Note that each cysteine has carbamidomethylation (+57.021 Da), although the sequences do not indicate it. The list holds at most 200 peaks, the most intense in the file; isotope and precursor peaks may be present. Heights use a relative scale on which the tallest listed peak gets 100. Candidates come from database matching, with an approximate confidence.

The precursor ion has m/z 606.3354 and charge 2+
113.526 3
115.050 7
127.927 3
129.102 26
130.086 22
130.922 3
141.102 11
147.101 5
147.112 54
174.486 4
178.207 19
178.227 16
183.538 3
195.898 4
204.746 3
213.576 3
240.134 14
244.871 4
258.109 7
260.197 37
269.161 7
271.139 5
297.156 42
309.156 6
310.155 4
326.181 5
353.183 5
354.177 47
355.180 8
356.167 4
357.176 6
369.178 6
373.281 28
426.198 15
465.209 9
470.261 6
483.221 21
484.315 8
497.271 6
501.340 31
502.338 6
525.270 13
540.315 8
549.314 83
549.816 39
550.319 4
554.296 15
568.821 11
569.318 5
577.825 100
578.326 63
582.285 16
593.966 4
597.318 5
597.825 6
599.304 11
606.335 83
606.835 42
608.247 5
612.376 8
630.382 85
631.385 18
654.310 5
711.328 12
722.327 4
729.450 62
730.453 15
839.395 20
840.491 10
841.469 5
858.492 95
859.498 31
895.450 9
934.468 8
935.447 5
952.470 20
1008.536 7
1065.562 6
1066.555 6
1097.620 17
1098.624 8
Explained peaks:
m/z 129.10: y1-H2O
m/z 130.09: y1-NH3
m/z 147.11: y1
m/z 258.11: int EQ
m/z 260.20: y2
m/z 326.18: a2
m/z 354.18: b2
m/z 355.18: b2 13C
m/z 356.17: b5^2+
m/z 357.18: int VEQ
m/z 373.28: y3
m/z 465.21: b3-H2O
m/z 470.26: int VEQL
m/z 483.22: b3
m/z 484.32: y4-NH3
m/z 501.34: y4
m/z 554.30: a4
m/z 582.29: b4
m/z 597.32: p-H2O^2+
m/z 597.83: p-NH3^2+
m/z 606.34: p^2+
m/z 606.84: p^2+ 13C
m/z 612.38: y5-H2O
m/z 630.38: y5
m/z 631.39: y5 13C
m/z 711.33: b5
m/z 729.45: y6
m/z 730.45: y6 13C
m/z 839.40: b6
m/z 840.49: y7-H2O
m/z 841.47: y7-NH3
m/z 858.49: y7
m/z 859.50: y7 13C
m/z 934.47: b7-H2O
m/z 935.45: b7-NH3
m/z 952.47: b7
m/z 1065.56: b8
First choice: [Gln->pyro-Glu]-QK[GG]EVEQLIK
Confidence: high
Alternative assignments: -
Modified residues: cyclisation to pyroglutamate on the N-terminus and a diglycine remnant of ubiquitin on K2
Molecular formula: C53H90N14O18
Error: +0.4 ppm
Protein: Proteasome subunit alpha type-4 (PSMA4, P25789)
Organism: Homo sapiens
Observed mass: 1210.656 Da
Stretches of unproven order: Q1-K2

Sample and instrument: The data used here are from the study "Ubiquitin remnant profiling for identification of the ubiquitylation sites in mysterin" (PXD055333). The material is from Homo sapiens. Conditions of this sample: strain: HEK293T; material: cells; genotype: mysterin RING finger mutant (H4014N) overexpression; extract: K-ε-GG ubiquitin remnant peptide enrichment. Enzymatic digestion was performed using trypsin. Instrument: Orbitrap Fusion Lumos (fragmentation by HCD).